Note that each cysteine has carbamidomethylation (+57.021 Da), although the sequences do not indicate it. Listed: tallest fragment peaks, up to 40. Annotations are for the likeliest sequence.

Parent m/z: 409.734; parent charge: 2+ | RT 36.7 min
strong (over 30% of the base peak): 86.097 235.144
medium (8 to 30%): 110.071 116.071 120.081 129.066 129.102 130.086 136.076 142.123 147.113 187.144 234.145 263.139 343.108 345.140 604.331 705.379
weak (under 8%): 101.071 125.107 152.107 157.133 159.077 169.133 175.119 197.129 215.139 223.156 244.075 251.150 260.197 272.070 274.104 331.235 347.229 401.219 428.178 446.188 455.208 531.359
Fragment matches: 86.097 Imm-L/I, 129.102 y1-H2O, 130.086 y1-NH3, 147.113 y1, 159.077 internal TG, 187.144 a2, 197.129 b2-H2O, 215.139 b2, 260.197 y2, 274.104 internal GTD, 331.235 y3, 345.140 internal GTDA, 401.219 prec-NH3++, 604.331 y6, 705.379 y7
Candidate: LTGTDAIK (near certain)
Formula: C35H63N9O13; Calculated monoisotopic mass: 817.4545 Da; Matched intensity: 52%; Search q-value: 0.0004; Source protein: T-complex protein 1 subunit epsilon (101743807, A0A8R1WPM8); Location: 29-36

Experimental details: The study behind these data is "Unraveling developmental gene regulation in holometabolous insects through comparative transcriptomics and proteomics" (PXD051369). Organism: Bombyx mori. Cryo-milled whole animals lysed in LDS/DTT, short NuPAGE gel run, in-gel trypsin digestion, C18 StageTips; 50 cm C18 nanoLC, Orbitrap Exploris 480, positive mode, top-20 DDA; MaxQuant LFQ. Recorded for this sample: material: whole animal; time: egg, freshly laid (white); stage: egg. Proteins were proteolysed with trypsin. Mass spectrometer: Orbitrap Exploris 480. Fragmentation method: HCD.